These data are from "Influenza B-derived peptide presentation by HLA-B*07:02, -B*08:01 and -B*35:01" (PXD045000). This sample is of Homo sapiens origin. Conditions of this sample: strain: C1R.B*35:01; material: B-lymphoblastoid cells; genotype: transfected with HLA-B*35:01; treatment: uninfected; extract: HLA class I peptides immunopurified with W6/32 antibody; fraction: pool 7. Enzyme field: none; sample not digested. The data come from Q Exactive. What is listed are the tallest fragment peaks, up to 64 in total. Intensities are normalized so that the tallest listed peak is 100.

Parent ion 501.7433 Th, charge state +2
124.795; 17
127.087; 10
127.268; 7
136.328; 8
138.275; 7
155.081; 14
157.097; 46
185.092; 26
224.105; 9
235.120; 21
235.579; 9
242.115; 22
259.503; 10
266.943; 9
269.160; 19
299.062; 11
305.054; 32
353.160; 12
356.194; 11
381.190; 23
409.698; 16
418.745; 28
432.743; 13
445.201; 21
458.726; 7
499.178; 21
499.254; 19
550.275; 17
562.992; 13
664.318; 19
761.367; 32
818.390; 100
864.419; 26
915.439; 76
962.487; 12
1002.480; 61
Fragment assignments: 127.087 int(PG-CO), 155.081 int(PG), 157.097 a2, 185.092 b2, 224.105 b3-H2O, 242.115 b3, 269.160 y2, 356.194 y3, 381.190 y7 2+, 409.698 y8 2+, 550.275 y5, 664.318 y6, 761.367 y7, 818.390 y8, 915.439 y9, 1002.480 p
Peptide call: SPGPNGHSHL
Probability: 99%
Could also be: none found
Mods: none
Precursor mass error: +4.1 ppm
Intensity explained: 62%
From protein: Ribonucleoprotein PTB-binding 1 (RAVER1, Q8IY67)
Residues: 524-533
Measured neutral mass: 1001.472 Da